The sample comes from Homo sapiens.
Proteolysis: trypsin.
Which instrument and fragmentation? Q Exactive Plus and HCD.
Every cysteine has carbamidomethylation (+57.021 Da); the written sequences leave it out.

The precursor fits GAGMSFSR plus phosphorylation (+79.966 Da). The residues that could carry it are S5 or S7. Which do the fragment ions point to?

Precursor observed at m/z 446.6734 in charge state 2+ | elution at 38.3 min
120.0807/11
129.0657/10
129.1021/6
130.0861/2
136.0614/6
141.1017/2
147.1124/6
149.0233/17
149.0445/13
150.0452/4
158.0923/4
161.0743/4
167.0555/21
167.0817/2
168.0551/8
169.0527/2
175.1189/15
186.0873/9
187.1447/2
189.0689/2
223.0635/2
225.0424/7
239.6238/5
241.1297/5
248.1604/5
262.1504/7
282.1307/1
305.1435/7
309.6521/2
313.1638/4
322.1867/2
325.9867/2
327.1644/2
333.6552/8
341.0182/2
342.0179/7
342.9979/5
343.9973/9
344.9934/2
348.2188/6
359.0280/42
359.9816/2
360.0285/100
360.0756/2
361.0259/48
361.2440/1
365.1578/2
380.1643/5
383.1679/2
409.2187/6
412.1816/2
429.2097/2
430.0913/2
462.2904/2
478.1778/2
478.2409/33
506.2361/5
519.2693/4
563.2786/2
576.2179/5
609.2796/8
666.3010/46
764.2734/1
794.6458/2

The site is S5, that is, GAGMS[Phospho]FSR. The observation of y2 at 262.1504 and y3 at 409.2187 is consistent with S5 and inconsistent with S7.

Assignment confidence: 0.99
Fragment assignments:
y1 +R	175.12
y2 +S	262.15
y3 +F	409.22
y4 +S[Phospho]	576.22
y6 +GM	764.27
b2 +GA	129.07
b3 +G	186.09
y4-98	478.24
y4-98^2	239.62
y5-98	609.28
y5-98^2	305.14
y6-98	666.30
y6-98^2	333.66
a3	158.09
imm F	120.08